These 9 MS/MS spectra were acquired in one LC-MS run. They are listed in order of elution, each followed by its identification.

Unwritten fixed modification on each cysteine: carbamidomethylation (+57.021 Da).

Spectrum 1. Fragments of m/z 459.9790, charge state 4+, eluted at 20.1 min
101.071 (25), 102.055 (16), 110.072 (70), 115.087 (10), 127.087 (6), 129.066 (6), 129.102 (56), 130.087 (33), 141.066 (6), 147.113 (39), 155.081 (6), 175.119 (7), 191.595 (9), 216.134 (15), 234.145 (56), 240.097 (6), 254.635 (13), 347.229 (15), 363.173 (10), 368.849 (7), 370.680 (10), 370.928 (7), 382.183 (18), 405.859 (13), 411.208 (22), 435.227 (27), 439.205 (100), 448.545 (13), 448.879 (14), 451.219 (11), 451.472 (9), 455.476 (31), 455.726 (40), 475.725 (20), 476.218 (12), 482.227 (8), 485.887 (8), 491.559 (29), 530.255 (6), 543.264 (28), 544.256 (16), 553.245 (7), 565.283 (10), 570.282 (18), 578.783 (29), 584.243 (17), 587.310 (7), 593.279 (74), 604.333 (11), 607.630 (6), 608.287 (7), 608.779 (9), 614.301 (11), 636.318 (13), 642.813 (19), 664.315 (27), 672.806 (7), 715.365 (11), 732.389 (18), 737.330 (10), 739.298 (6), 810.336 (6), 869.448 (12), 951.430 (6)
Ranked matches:
1) QGGRGPGAASEHQQEISK - high, 99%
Elemental formula: C74H121N27O28
Source protein: Serine/threonine-protein kinase MRCK beta (Cdc42bpb, Q7TT50)
What each peak is:
ion	m/z
a1	101.071
Imm-E	102.055
Imm-H	110.072
internal GP-CO	127.087
internal GA	129.066
y1-H2O	129.102
y1-NH3	130.087
y1	147.113
internal GP	155.081
b4-NH3 2+	191.595
y2-H2O	216.134
y2	234.145
y3	347.229
b4-NH3	382.183
b10-H2O 2+	411.208
y7 2+	435.227
b5-NH3	439.205
precursor-H2O 4+	455.476
precursor-NH3 4+	455.726
b11-H2O 2+	475.725
b11-NH3 2+	476.218
y9 2+	543.264
b12-H2O 2+	544.256
y17 3+	570.282
y10 2+	578.783
y5-NH3	587.310
b7-NH3	593.279
y5	604.333
b13-H2O 2+	608.287
b13-NH3 2+	608.779
y11 2+	614.301
y12 2+	642.813
b8-NH3	664.315
b14-NH3 2+	672.806
y6-NH3	715.365
y6	732.389
b15-NH3 2+	737.330
y7	869.448
b11-NH3	951.430

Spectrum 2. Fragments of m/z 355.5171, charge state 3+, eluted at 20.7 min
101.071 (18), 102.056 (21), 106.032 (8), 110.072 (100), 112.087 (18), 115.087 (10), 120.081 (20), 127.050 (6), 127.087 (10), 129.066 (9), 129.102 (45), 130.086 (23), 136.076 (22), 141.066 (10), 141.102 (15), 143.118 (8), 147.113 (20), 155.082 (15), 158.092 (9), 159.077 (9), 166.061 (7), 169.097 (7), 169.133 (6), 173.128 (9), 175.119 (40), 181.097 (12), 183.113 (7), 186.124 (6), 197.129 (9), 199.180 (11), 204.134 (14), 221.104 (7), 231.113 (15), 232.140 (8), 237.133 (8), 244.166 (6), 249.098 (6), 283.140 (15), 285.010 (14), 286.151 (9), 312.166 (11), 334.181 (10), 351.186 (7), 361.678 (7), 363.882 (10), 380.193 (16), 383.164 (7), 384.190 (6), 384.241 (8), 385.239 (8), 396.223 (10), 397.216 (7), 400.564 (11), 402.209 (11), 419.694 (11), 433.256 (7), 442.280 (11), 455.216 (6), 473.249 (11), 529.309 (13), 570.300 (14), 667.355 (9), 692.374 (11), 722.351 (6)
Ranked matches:
1) VGDTYERPK - fairly high, 85%
2) another sequence or form - very low, 15%
Elemental formula: C46H73N13O16
What each peak is:
ion	m/z
Imm-E	102.056
Imm-R-NH3	112.087
a2	129.102
y1-NH3	130.086
Imm-Y	136.076
y1	147.113
y2	244.166
y6 2+	397.216
y4	529.309
y5	692.374

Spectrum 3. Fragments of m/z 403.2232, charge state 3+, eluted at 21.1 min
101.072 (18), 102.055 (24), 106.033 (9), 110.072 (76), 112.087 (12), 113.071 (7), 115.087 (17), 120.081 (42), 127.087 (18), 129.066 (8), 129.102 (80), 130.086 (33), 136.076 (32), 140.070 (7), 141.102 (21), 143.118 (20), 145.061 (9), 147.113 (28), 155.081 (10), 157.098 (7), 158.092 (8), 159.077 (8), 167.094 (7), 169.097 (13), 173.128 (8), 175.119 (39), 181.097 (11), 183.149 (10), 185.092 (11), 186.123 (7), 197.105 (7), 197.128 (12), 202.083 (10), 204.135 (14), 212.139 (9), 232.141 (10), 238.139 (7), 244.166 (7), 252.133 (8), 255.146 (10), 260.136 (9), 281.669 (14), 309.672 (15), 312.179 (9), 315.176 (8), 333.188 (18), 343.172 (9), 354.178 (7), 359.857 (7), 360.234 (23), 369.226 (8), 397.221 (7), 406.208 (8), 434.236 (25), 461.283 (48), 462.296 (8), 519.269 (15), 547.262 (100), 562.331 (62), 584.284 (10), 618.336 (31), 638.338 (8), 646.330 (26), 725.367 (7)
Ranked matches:
1) GREFGVTTGRK - high, 99%
Elemental formula: C51H86N18O16
What each peak is:
ion	m/z
Imm-E	102.055
Imm-R-NH3	112.087
Imm-F	120.081
y1-H2O	129.102
y1-NH3	130.086
y1	147.113
b2-NH3	197.105
y5 2+	281.669
a3	315.176
b3	343.172
y3	360.234
precursor-H2O 3+	397.221
y4	461.283
a5	519.269
b5	547.262
y5	562.331
a6	618.336
b6	646.330

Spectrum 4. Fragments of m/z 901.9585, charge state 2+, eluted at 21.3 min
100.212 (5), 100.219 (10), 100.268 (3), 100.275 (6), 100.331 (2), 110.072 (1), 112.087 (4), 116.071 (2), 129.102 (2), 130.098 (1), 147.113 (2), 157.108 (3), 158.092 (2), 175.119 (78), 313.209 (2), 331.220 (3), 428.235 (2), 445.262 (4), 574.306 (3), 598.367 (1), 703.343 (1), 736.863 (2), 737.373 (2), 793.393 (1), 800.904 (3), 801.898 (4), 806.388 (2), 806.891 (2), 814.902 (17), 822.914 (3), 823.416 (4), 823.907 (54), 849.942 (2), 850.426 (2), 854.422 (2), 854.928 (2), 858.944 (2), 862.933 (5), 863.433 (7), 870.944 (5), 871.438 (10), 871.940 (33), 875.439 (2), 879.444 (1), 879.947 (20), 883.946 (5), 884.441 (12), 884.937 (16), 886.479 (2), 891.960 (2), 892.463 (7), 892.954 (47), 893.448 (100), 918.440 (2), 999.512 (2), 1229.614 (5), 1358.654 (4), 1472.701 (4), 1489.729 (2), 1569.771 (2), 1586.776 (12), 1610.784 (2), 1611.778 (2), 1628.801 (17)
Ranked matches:
1) RLQSIGTENTEENRR - high, 99%
Elemental formula: C71H123N27O28
What each peak is:
ion	m/z
Imm-R-NH3	112.087
y1-H2O	157.108
y1-NH3	158.092
y1	175.119
y2-H2O	313.209
y2	331.220
y3-NH3	428.235
y3	445.262
y4	574.306
b5	598.367
y5	703.343
b14-NH3 2+	806.388
b14-NH3 2+ isotope	806.891
b14 2+	814.902
y14 2+	823.907
precursor-H2O 2+	892.954
precursor-NH3 2+	893.448
y7	918.440
b9	999.512
b11	1229.614
b12	1358.654
b13	1472.701
b14-H2O	1610.784
b14-NH3	1611.778
b14	1628.801

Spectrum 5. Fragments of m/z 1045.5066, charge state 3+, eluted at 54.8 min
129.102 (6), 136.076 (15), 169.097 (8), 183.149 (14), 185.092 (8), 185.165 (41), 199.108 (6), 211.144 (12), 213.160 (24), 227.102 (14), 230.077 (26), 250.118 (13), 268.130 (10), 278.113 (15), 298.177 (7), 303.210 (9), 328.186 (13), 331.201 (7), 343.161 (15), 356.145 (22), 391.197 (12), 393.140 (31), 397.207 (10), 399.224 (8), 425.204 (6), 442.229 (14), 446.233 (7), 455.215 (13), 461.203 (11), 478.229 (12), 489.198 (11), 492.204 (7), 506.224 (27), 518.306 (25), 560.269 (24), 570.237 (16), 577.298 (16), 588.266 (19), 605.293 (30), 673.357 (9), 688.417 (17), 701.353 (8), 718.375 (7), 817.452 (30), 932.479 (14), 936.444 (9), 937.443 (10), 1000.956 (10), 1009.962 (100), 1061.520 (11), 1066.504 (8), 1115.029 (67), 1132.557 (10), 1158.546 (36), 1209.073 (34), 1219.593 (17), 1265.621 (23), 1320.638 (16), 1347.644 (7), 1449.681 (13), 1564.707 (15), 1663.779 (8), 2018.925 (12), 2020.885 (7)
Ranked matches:
1) VLDNYLTSPLPEEVDETSAEDEGISQRK - high, 99%
Elemental formula: C133H212N34O53
Source protein: Chloride intracellular channel protein 1 (Clic1, Q9Z1Q5)
What each peak is:
ion	m/z
y1-H2O	129.102
Imm-Y	136.076
internal PL-CO	183.149
internal SP	185.092
a2	185.165
internal PE-CO	199.108
internal PL	211.144
b2	213.160
internal PE	227.102
internal DN	230.077
internal NY-CO	250.118
internal NY	278.113
internal SPL	298.177
b3	328.186
internal LDN	343.161
internal PEE	356.145
internal NYL	391.197
internal DNY	393.140
internal LTSP	399.224
b4-NH3	425.204
b4	442.229
internal PEEV	455.215
internal LDNY	506.224
y4	518.306
internal PEEVD	570.237
a5	577.298
b5-NH3	588.266
b5	605.293
y6	688.417
b6-NH3	701.353
b6	718.375
y7	817.452
y8	932.479
y25 3+	936.444
y18-H2O 2+	1000.956
y18 2+	1009.962
y9	1061.520
y19 2+	1066.504
y20 2+	1115.029
y10	1132.557
y21 2+	1158.546
y22 2+	1209.073
y11	1219.593
y23 2+	1265.621
y12	1320.638
y13	1449.681
y14	1564.707
y15	1663.779
y18	2018.925

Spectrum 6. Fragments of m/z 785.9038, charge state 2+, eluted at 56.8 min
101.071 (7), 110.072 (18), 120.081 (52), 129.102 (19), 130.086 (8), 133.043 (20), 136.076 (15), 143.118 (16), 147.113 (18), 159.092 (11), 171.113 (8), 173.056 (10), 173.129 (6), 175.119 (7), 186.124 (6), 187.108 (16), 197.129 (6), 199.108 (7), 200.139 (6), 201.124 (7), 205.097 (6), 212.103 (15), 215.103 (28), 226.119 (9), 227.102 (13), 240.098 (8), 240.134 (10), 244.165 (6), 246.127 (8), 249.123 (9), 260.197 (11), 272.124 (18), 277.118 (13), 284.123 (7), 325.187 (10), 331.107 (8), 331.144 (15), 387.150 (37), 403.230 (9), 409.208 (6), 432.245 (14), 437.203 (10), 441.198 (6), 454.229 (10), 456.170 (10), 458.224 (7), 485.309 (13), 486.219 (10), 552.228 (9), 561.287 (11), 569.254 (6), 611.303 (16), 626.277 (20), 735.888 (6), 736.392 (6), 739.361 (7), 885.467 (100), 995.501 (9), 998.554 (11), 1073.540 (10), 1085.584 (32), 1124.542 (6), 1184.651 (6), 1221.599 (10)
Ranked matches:
1) GDVDVSIPNIEGDLK - high, 99%
Elemental formula: C67H111N17O26
Source protein: AHNAK nucleoprotein (Ahnak, E9Q616)
What each peak is:
ion	m/z
y1-H2O	129.102
y1-NH3	130.086
y1	147.113
b2	173.056
y2	260.197
b3	272.124
internal IPN	325.187
b4	387.150
y4	432.245
internal PNIE	454.229
a5	458.224
b5	486.219
y5	561.287
internal PNIEGD	626.277
y8	885.467
y9	998.554
y10	1085.584
y11	1184.651

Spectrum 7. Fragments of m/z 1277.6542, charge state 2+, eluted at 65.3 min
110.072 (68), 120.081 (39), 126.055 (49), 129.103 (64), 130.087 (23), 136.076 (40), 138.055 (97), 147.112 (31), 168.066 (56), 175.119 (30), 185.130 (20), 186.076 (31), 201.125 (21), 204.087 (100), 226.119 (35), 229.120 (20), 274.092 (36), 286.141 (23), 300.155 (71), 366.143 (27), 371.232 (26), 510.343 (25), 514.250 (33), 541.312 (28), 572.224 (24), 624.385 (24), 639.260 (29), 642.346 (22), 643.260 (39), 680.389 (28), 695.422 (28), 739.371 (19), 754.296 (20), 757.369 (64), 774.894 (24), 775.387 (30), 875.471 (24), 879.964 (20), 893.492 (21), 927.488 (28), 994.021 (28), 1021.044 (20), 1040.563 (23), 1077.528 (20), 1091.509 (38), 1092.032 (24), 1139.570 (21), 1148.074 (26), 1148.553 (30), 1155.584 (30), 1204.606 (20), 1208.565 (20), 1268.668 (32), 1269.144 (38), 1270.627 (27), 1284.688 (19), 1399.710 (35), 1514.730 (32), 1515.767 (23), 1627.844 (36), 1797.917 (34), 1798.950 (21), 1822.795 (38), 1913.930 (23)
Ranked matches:
1) LADVDKDGLLDDEEFALANHLIK - high, 99%
Elemental formula: C113H180N28O39
What each peak is:
ion	m/z
Imm-H	110.072
Imm-F	120.081
y1-H2O	129.103
y1-NH3	130.087
y1	147.112
b2	185.130
internal LD-CO	201.125
internal LD	229.120
internal ADV	286.141
b3	300.155
y4	510.343
b5	514.250
y5	624.385
b6	642.346
y6	695.422
b7-H2O	739.371
b7	757.369
b9	927.488
y18 2+	1021.044
b10	1040.563
b20 2+	1091.509
b21 2+	1148.074
b11	1155.584
b22 2+	1204.606
precursor-H2O 2+	1268.668
precursor-NH3 2+	1269.144
b12	1270.627
y11	1284.688
y12	1399.710
y13	1514.730
y14	1627.844
y16	1797.917
b18-NH3	1913.930

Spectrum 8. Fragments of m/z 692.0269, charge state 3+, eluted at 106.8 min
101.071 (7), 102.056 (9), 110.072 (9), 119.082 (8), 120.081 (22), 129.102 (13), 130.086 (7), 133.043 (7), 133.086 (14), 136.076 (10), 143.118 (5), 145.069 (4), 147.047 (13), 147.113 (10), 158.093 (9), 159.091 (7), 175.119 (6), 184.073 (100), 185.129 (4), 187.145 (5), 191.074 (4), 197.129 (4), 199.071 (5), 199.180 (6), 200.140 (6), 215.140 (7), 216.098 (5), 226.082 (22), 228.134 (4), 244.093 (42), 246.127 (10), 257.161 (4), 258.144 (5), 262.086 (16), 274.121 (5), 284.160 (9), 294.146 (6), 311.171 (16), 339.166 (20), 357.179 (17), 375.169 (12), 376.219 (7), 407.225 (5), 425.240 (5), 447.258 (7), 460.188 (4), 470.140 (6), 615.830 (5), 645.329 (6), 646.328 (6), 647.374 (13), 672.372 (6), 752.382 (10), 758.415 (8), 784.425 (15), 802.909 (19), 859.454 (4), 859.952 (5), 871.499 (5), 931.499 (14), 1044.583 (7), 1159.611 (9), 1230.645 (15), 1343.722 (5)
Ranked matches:
1) ENLLTCLADLFHSIATQK - high, 99%
Elemental formula: C91H148N24O29S
What each peak is:
ion	m/z
Imm-Q	101.071
a1	102.056
Imm-H	110.072
Imm-F	120.081
y1-H2O	129.102
y1-NH3	130.086
Imm-C(cam)	133.043
y1	147.113
internal LA	185.129
internal LT-CO	187.145
internal LT-H2O	197.129
internal NL-CO	200.140
internal LT	215.140
a2	216.098
b2-H2O	226.082
internal NL	228.134
b2	244.093
internal CL-CO	246.127
y2-H2O	257.161
y2-NH3	258.144
internal TC	262.086
internal CL	274.121
b3-H2O	339.166
b3	357.179
internal LTC	375.169
y3	376.219
y4	447.258
internal CLAD	460.188
y11 2+	615.830
y6	647.374
y12 2+	672.372
y13 2+	752.382
y7	784.425
y14 2+	802.909
y15 2+	859.454
y15 2+ isotope	859.952
y8	931.499
y9	1044.583
y10	1159.611
y11	1230.645
y12	1343.722

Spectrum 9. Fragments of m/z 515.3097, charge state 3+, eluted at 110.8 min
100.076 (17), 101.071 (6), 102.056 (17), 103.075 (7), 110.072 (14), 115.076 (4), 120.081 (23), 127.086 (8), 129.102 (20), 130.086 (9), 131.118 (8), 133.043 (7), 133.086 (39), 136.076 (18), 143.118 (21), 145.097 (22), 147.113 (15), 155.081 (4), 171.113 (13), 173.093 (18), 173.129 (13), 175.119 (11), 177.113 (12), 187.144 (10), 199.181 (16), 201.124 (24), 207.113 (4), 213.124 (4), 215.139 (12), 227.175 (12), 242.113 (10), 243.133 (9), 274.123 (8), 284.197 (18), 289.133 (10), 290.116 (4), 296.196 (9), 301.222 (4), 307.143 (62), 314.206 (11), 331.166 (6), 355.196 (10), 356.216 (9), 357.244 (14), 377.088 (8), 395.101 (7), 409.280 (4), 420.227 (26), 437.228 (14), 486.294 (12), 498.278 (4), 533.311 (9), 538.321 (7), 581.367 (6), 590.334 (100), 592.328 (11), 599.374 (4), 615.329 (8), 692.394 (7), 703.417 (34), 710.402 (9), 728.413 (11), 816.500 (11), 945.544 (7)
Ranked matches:
1) ATSLLLEILGLLCK - high, 99%
Elemental formula: C70H126N16O20S
Source protein: Eukaryotic translation initiation factor 4 gamma 1 (Eif4g1, Q6NZJ6)
What each peak is:
ion	m/z
Imm-E	102.056
y1-H2O	129.102
y1-NH3	130.086
Imm-C(cam)	133.043
internal LG-CO	143.118
a2	145.097
y1	147.113
b2-H2O	155.081
internal LG	171.113
b2	173.093
internal SL-CO	173.129
internal LL-CO	199.181
internal SL	201.124
internal LE-CO	215.139
internal LL	227.175
b3-H2O	242.113
internal LE	243.133
internal LC	274.123
internal ILG	284.197
y2-H2O	289.133
y2-NH3	290.116
internal SLL-H2O	296.196
y2	307.143
internal SLL	314.206
b4-H2O	355.196
internal LLE	356.216
y3	420.227
b5	486.294
y4	533.311
b6-H2O	581.367
y5	590.334
b6	599.374
y6	703.417
b7-H2O	710.402
b7	728.413
y7	816.500
y8	945.544

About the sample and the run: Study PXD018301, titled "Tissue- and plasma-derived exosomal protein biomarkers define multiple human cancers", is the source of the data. Species in the dataset: Homo sapiens and Mus musculus. Digestion of the proteins employed trypsin. Precursors were fragmented using HCD.